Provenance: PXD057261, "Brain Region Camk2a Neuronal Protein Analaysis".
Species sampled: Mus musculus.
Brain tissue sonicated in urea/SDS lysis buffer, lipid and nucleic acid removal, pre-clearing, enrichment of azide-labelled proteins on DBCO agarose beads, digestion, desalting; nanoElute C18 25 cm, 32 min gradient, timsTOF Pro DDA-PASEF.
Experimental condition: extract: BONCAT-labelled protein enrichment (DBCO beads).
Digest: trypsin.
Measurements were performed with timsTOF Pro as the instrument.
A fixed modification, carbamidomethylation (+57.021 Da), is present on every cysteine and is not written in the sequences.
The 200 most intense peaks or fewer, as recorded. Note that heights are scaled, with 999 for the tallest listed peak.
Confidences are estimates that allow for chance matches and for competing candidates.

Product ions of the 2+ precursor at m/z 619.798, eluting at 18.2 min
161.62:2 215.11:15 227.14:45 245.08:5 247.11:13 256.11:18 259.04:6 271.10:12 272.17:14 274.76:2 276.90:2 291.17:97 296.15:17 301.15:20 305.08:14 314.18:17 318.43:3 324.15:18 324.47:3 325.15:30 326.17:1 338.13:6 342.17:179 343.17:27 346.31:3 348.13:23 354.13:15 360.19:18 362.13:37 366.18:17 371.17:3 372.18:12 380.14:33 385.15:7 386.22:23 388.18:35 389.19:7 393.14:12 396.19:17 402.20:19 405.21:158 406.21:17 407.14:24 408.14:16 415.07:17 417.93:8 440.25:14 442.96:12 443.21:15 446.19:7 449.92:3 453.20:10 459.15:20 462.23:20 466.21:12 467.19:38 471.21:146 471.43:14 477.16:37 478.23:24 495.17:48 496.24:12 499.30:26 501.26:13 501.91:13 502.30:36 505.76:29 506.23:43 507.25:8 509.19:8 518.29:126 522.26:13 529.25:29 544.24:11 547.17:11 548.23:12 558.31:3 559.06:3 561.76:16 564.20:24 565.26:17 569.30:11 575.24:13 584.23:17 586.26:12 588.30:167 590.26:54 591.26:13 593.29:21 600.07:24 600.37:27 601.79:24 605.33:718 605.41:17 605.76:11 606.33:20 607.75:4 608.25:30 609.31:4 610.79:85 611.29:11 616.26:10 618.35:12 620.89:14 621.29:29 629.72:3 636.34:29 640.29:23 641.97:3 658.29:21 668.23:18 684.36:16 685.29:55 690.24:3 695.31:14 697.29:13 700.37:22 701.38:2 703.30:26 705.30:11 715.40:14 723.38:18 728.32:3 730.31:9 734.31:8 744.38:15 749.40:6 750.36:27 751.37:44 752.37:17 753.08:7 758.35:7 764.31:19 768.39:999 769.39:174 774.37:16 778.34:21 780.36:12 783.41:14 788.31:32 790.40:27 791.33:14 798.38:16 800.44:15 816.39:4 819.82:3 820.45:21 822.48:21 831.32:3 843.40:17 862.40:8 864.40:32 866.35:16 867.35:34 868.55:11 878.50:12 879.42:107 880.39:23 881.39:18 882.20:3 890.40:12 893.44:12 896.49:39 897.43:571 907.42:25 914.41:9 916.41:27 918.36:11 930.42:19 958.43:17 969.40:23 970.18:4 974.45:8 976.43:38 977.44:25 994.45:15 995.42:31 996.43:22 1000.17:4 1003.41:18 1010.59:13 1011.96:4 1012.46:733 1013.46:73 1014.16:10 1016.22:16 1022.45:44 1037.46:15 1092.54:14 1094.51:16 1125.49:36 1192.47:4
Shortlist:
1. [+27.9949]-VVDEYSLNSGK	strong
Modified residues: formylation on the N-terminus
Calculated mass: 1237.5826 Da
Share of listed intensity explained: 68%
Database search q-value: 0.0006
Protein match: Hexokinase-1 (Hk1, P17710)
Order taken from the database: V1-V2, S9-K11
Annotation:
291.17  y3
405.21  y4
518.29  y5
605.33  y6
768.39  y7
897.43  y8
1012.46  y9
227.14  b2
342.17  b3
471.21  b4
388.18  y4-NH3
501.26  y5-NH3
588.30  y6-NH3
750.36  y7-H2O
751.37  y7-NH3
879.42  y8-H2O
880.39  y8-NH3
994.45  y9-H2O
995.42  y9-NH3
1094.51  y10-NH3
324.15  b3-H2O
453.20  b4-H2O
616.26  b5-H2O
703.30  b6-H2O
816.39  b7-H2O
930.42  b8-H2O
443.21  a4
610.79  parent-H2O²⁺
245.08  int(DE)
362.13  int(EYS-H2O)
380.14  int(EYS)
402.20  int(SLNS)
408.14  int(DEY)
478.23  int(YSLN)
495.17  int(DEYS)
406.21  y4 iso1
606.33  y6 iso1
611.29  parent-H2O²⁺ iso1
752.37  y7-NH3 iso1
769.39  y7 iso1
881.39  y8-NH3 iso1
996.43  y9-NH3 iso1
1013.46  y9 iso1